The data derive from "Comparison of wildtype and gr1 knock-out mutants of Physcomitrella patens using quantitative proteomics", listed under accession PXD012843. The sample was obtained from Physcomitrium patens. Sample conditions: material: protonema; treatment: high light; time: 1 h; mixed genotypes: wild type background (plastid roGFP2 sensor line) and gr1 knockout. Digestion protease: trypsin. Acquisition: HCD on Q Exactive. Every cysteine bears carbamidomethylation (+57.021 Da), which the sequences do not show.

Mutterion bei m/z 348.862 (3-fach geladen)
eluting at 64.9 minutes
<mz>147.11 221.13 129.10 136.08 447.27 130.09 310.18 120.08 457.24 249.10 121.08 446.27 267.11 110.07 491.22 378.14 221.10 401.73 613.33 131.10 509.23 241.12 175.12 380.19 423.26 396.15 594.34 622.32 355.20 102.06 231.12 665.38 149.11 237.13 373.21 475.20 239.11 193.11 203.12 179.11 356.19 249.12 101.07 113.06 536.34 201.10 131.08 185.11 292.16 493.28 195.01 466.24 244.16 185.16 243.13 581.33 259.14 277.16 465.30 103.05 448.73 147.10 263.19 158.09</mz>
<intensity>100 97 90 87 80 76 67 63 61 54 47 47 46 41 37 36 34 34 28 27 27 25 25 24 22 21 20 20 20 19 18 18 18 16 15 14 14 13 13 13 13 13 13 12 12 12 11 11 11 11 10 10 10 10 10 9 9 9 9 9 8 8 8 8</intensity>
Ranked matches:
- IEHELLYK [0.99]
PTMs: none
Elemental formula: C49H77N11O14
Theoretical neutral mass: 1043.5651 Da
Intensity explained: 46%
Species: Physcomitrium patens
Residues whose order the peaks leave open: none
Peak assignments: 147.11 y1; 129.10 y1-18; 136.08 immonium Y; 130.09 y1-17; 310.18 y2; 457.24 y7-18^2; 110.07 immonium H; 491.22 b4-18; 378.14 int EHE-18; 401.73 y6^2; 509.23 b4; 380.19 b3; 423.26 y3; 396.15 int EHE; 622.32 b5; 102.06 immonium E; 665.38 y5; 536.34 y4; 292.16 y2-18; 466.24 y7^2; 243.13 b2